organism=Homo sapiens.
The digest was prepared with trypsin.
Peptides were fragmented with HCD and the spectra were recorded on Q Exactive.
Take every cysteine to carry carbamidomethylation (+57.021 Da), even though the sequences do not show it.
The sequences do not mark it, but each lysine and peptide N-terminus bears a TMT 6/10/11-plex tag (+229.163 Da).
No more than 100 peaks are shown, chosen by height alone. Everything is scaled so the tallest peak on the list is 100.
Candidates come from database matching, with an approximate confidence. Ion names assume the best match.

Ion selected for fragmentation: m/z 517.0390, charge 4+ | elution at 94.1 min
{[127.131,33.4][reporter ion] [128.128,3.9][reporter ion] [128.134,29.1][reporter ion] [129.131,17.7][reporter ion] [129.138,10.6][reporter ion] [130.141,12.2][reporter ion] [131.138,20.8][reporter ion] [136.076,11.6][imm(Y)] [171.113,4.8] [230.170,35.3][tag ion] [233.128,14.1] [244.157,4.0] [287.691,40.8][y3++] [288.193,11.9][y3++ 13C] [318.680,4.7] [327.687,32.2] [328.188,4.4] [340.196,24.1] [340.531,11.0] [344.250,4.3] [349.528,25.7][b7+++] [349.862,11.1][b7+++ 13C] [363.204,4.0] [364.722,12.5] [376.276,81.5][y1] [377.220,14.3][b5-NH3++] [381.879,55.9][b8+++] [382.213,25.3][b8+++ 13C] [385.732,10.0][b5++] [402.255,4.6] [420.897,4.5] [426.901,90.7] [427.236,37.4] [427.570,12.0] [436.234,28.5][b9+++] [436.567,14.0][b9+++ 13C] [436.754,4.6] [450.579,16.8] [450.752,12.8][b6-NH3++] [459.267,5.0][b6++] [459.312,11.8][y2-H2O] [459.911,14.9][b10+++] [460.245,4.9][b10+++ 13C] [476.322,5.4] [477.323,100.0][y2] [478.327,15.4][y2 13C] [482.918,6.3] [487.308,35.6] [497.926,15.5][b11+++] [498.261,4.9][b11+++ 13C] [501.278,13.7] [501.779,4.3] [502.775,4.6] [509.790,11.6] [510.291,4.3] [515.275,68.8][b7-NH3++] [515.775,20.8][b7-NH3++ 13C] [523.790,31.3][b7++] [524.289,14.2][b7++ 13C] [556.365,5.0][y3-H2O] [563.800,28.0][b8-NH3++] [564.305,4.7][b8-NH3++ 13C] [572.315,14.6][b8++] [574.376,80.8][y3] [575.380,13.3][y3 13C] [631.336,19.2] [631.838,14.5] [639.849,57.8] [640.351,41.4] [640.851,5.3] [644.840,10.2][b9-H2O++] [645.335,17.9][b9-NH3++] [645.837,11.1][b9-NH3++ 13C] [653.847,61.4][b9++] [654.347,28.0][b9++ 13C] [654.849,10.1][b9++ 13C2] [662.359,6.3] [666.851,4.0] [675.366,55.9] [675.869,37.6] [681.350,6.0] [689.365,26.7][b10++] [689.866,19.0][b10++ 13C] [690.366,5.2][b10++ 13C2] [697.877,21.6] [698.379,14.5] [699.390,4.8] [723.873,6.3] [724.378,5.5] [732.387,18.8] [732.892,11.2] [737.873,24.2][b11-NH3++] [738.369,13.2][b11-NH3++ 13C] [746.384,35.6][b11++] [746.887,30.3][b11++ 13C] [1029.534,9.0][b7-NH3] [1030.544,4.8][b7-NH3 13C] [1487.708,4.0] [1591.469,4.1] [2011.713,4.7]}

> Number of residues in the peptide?
Its length is 14 residues.

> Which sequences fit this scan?
RGGNRFEPYANPTK
Est. probability: 0.99